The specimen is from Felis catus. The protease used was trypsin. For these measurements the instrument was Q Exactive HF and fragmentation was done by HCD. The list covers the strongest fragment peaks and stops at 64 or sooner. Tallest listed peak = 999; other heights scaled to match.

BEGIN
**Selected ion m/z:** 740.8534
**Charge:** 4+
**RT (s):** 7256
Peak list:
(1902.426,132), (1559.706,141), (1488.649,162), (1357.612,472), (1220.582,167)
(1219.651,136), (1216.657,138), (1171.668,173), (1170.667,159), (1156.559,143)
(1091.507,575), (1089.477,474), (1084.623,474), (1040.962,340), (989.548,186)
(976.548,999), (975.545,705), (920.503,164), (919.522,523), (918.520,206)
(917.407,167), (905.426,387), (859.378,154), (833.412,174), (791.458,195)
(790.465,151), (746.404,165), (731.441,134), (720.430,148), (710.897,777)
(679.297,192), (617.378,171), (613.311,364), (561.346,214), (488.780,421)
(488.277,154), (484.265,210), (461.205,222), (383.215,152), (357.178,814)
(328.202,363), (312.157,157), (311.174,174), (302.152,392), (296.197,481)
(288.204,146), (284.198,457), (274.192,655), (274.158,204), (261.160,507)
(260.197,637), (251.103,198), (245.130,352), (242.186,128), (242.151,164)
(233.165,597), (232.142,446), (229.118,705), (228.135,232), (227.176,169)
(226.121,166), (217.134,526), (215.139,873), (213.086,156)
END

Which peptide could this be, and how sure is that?
DLQVTLIPTFDSAAMHEWYEETHAR 0.99

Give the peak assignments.
b_3 (357.178); b_2 (229.118); y_8 (1091.507); y_18^2 (1089.477); y_10 (1357.612); y_7 (905.426); y_5 (613.311); y_17^2 (1040.962); int PTFD (461.205); y_4 (484.265); y_10^2 (679.297); y_11 (1488.649); y_14^2 (859.378); y_3 (383.215); y_12 (1559.706)

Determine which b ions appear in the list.
b2 and b3.

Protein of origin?
Microtubule associated protein 1S (MAP1S, A0ABI8ASN9), residues 1011 to 1035.

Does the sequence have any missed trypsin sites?
Missed sites: 0.

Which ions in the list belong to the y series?
y3, y4, y5, y7, y8, y10, y11, y12, y14, y17 and y18.